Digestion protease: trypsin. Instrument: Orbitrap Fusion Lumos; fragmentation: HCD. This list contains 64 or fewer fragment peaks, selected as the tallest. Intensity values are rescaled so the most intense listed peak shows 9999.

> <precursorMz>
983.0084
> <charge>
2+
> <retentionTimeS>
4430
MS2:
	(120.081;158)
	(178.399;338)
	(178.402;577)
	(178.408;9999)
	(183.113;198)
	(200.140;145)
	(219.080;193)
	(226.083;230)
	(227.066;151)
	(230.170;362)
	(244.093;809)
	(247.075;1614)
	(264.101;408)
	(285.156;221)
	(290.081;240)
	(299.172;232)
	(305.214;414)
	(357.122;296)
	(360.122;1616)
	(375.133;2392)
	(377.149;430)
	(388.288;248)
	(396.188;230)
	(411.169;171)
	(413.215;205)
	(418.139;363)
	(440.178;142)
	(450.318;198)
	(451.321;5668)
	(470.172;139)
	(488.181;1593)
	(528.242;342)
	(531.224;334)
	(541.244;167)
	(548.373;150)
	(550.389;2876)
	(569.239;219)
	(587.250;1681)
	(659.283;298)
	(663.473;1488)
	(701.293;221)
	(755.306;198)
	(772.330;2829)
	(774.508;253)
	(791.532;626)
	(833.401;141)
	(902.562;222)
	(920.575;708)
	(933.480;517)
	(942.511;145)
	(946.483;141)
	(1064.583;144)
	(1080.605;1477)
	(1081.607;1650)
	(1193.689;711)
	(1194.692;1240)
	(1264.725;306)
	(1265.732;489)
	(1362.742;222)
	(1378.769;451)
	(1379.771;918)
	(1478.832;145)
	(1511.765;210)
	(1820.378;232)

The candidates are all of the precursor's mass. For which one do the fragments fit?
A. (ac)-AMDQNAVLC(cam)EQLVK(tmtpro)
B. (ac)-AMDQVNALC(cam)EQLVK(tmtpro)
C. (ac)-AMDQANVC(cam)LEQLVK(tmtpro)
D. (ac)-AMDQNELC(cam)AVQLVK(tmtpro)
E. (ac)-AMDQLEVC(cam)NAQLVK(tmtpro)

Chosen: B ((ac)-AMDQVNALC(cam)EQLVK(tmtpro)).

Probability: 99%
Ion assignments: int MD-CO at 219.080, int DQ at 244.093, int MD at 247.075, int VNA at 285.156, int C(cam)E at 290.081, int NAL at 299.172, cleaved tag at 305.214, b3 at 360.122, int MDQ at 375.133, int QVNA at 413.215, int C(cam)EQ at 418.139, y1 at 451.321, b4-H2O at 470.172, b4 at 488.181, int LC(cam)EQ at 531.224, y2 at 550.389, b5-H2O at 569.239, b5 at 587.250, y3 at 663.473, b6 at 701.293, b7-NH3 at 755.306, b7 at 772.330, y4-NH3 at 774.508, y4 at 791.532, y5-H2O at 902.562, y5 at 920.575, y6 at 1080.605, y6 isotope at 1081.607, y7 at 1193.689, y8 at 1264.725, y9 at 1378.769